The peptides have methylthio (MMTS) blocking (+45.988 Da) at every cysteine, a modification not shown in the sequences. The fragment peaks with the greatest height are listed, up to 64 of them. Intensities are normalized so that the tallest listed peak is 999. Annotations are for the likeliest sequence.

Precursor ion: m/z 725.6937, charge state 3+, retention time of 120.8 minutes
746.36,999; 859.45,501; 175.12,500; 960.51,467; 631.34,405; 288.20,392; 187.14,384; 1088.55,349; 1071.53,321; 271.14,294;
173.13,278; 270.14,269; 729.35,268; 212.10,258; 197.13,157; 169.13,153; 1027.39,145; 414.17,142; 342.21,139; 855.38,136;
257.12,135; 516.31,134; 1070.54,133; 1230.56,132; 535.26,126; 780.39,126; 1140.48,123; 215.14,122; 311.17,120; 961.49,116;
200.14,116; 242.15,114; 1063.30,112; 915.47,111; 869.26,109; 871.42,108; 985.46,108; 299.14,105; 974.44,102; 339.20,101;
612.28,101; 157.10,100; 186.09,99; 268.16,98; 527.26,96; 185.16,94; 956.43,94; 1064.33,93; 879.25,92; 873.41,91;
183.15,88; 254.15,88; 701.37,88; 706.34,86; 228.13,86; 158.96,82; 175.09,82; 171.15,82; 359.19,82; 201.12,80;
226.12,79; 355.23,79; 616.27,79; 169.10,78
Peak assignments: {"y1+": 175.12, "y4+": 516.31, "y5+": 631.34, "y6+": 746.36, "y7+": 859.45, "y9+": 1088.55, "b7+": 729.35, "b10+": 974.44, "y9-H2O+": 1070.54, "y9-NH3+": 1071.53, "b9-H2O+": 855.38, "b10-H2O+": 956.43, "b11-H2O++": 535.26, "b14-H2O++": 706.34, "int(TI-CO)": 187.14, "int(TI-H2O)": 197.13, "int(TI)": 215.14, "int(IQ)": 242.15, "int(IGST)": 359.19}
Peptide: DGKGEEIGSTIQTLN[+0.9840]DLIDR - 0.98
Modifications: deamidation on N15; Mass error: -5.1 ppm; Share of listed intensity explained: 45%

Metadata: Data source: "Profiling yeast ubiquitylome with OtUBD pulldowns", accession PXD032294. The specimen is from Saccharomyces cerevisiae. Conditions of this sample: material: whole cell lysate, affinity pulldown eluate; medium: YPD; time: mid-exponential phase. Digestion of the proteins employed trypsin. Measurements were performed with Q Exactive as the instrument.